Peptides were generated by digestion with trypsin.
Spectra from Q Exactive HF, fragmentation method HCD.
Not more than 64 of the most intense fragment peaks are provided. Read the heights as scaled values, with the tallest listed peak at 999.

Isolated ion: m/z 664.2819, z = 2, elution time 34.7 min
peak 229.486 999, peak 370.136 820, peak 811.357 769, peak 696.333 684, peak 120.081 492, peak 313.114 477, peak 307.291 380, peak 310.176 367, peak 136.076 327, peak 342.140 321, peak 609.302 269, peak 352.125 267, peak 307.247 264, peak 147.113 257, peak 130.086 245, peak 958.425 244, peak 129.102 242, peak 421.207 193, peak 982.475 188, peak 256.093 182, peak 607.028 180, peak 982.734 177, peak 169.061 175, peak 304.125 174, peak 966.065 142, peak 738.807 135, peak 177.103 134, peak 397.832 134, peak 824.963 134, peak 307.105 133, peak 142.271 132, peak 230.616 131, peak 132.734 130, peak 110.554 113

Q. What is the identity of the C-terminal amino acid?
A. It is lysine (K).

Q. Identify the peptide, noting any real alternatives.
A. [Gln->pyro-Glu]-QGSGGFDSGNQYK - very strong, 99%

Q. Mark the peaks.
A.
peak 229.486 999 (?), peak 370.136 820 (b5), peak 811.357 769 (y7), peak 696.333 684 (y6), peak 120.081 492 (F immonium), peak 313.114 477 (b4), peak 307.291 380 (?), peak 310.176 367 (y2), peak 136.076 327 (Y immonium), peak 342.140 321 (a5), peak 609.302 269 (y5), peak 352.125 267 (b5-H2O), peak 307.247 264 (?), peak 147.113 257 (y1), peak 130.086 245 (y1-NH3), peak 958.425 244 (y8), peak 129.102 242 (y1-H2O), peak 421.207 193 (y3-NH3), peak 982.475 188 (?), peak 256.093 182 (b3), peak 607.028 180 (?), peak 982.734 177 (?), peak 169.061 175 (b2), peak 304.125 174 (?), peak 966.065 142 (?), peak 738.807 135 (?), peak 177.103 134 (?), peak 397.832 134 (?), peak 824.963 134 (?), peak 307.105 133 (?), peak 142.271 132 (?), peak 230.616 131 (?), peak 132.734 130 (?), peak 110.554 113 (?)